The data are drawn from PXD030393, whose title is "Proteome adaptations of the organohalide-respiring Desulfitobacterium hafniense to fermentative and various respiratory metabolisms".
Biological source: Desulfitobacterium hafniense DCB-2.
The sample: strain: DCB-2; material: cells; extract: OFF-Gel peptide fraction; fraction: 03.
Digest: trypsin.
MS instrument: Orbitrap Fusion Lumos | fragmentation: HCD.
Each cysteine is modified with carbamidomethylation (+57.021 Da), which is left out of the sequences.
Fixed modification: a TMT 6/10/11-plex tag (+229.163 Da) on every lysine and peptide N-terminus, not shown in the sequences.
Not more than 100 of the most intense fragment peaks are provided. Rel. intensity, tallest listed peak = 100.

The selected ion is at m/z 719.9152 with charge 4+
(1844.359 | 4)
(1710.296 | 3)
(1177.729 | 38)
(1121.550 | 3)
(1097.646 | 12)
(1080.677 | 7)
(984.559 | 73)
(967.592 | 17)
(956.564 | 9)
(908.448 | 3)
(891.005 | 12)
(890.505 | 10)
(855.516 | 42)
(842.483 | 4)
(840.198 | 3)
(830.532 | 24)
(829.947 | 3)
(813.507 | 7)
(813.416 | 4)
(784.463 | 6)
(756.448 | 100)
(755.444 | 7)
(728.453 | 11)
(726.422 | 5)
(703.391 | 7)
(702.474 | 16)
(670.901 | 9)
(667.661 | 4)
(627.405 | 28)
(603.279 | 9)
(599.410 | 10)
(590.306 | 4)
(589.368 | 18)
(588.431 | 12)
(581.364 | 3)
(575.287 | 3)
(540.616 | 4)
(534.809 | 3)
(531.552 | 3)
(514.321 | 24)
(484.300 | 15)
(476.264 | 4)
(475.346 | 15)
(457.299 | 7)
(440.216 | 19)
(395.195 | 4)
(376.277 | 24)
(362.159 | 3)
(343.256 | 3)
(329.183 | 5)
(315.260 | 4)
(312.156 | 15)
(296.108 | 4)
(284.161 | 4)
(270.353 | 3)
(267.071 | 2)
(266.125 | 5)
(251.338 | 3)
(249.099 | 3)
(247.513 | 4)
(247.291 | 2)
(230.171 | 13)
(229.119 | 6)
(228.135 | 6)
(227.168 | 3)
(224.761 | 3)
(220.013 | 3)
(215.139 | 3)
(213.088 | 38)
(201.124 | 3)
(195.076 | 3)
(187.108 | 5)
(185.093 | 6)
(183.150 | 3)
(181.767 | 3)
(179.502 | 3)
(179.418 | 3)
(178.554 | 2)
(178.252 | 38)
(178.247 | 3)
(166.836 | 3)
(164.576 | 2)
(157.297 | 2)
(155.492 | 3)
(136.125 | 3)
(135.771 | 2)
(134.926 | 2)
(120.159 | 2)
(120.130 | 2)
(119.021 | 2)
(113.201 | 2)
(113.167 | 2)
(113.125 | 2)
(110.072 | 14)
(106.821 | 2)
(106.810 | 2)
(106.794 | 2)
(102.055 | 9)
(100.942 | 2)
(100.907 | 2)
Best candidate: LNGLEVELPDVQYPIHQNLVK
Estimated confidence: almost certain
Not ruled out: none in contention
Theoretical neutral mass: 2875.6213 Da
Precursor error: +3.6 ppm
Explained intensity: 78%
Explained peaks:
m/z 102.055: imm E
m/z 110.072: imm H
m/z 185.093: int. PD-CO
m/z 201.124: int. EV-CO
m/z 213.088: int. PD
m/z 228.135: int. VQ
m/z 229.119: int. EV
m/z 230.171: intact tag
m/z 266.125: int. HQ
m/z 312.156: int. PDV
m/z 315.260: a_1
m/z 343.256: b_1
m/z 376.277: y_1
m/z 440.216: int. PDVQ
m/z 457.299: b_2
m/z 475.346: y_2
m/z 476.264: int. PIHQ
m/z 484.300: y_6++
m/z 514.321: b_3
m/z 588.431: y_3
m/z 589.368: y_8++
m/z 590.306: int. PIHQN
m/z 599.410: a_4
m/z 603.279: int. PDVQY
m/z 627.405: b_4
m/z 670.901: y_9++
m/z 702.474: y_4
m/z 703.391: int. PIHQNL
m/z 726.422: y_10-NH3++
m/z 728.453: a_5
m/z 756.448: b_5
m/z 784.463: y_11++
m/z 813.507: y_5-NH3
m/z 830.532: y_5
m/z 855.516: b_6
m/z 890.505: y_13++
m/z 891.005: y_13++ isotope
m/z 956.564: a_7
m/z 967.592: y_6
m/z 984.559: b_7
m/z 1080.677: y_7
m/z 1097.646: b_8
m/z 1177.729: y_8